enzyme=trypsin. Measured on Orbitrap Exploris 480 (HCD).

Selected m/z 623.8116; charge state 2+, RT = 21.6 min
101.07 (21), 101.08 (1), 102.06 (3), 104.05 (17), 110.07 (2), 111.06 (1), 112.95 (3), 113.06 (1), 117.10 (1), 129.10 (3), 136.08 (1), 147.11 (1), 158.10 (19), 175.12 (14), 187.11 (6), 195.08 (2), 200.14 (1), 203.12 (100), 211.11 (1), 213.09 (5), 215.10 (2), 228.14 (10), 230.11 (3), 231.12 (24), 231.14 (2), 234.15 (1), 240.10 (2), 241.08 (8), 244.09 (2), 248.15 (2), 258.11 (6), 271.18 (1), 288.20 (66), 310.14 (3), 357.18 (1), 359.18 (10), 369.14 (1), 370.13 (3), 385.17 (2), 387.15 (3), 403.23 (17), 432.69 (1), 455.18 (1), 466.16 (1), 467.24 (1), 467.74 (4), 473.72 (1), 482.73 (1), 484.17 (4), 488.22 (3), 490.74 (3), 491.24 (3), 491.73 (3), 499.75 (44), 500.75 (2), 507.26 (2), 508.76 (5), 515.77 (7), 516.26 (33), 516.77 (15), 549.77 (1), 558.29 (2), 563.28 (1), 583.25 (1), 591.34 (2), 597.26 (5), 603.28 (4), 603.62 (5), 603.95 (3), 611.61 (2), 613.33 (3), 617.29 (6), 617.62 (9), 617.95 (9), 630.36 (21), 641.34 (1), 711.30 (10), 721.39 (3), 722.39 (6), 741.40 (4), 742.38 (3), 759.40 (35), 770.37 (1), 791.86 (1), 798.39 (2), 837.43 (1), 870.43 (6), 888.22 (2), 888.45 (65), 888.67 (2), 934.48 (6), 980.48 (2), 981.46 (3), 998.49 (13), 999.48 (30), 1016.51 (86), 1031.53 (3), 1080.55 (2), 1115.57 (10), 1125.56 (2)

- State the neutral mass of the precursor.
  1245.609 Da [(m/z − 1.00728) × 2].

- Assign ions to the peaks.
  {"101.07": "immonium Q", "102.06": "immonium E", "104.05": "immonium M", "175.12": "y1", "200.14": "VQ-CO internal", "203.12": "a2", "228.14": "VQ internal", "230.11": "QE-CO internal", "231.12": "b2", "240.10": "QE-H2O internal", "244.09": "EN internal", "258.11": "QE internal", "271.18": "y2-NH3", "288.20": "y2", "357.18": "VQE internal", "359.18": "b3", "369.14": "QEE-H2O internal", "387.15": "QEE internal", "403.23": "y3", "488.22": "b4", "499.75": "y8-H2O++", "508.76": "y8++", "558.29": "y9++", "613.33": "y5-NH3", "630.36": "y5", "741.40": "y6-H2O", "759.40": "y6", "870.43": "y7-H2O", "888.45": "y7", "998.49": "y8-H2O", "999.48": "y8-NH3", "1016.51": "y8", "1115.57": "y9"}

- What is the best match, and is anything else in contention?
  MVQEENLDIR - 99%

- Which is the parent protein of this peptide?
  UPF0210 protein GFC01_05385 (GFC01_05385, A0A6N7IQ33, Desulfofundulus thermobenzoicus), residues 13 to 22; it is shared, with other genes numbering 1.